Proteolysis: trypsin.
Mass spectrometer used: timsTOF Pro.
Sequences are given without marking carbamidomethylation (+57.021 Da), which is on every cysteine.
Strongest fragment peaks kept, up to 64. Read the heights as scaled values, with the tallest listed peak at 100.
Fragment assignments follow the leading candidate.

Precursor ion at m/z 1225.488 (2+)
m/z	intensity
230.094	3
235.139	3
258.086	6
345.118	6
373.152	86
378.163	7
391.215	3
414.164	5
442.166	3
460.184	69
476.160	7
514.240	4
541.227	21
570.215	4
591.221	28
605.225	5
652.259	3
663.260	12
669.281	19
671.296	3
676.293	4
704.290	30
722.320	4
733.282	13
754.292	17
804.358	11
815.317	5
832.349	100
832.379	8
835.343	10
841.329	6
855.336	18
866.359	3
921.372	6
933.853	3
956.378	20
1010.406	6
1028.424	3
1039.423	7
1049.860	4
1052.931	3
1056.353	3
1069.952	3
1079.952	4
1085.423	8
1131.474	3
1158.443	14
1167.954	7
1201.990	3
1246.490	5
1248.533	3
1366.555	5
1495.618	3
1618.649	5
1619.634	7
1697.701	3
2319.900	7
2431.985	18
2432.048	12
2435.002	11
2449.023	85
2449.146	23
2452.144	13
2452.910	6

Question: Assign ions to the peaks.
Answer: 832.349 (b6), 373.152 (y3), 460.184 (y4), 704.290 (b5), 591.221 (y5), 541.227 (b4), 956.378 (y8), 855.336 (y7), 754.292 (y6), 663.260 (int. PSDSFE), 804.358 (a6), 1085.423 (y9), 476.160 (int. MSPC), 378.163 (b3), 1618.649 (y14), 815.317 (b6-NH3), 605.225 (int. YDYY), 676.293 (a5), 570.215 (int. DYYQ), 1131.474 (b9)

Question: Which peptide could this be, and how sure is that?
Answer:
* VYDYYQPSDSFETTYMSPCP (prob. 0.99)

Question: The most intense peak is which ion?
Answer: m/z 832.349 is identified as b6, representing the first 6 residues (VYDYYQ), charge 1+.

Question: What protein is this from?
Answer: Alpha-2-macroglobulin-like (LOC113048781, A0A6P6K2K7, Carassius auratus), residues 1436 to 1455.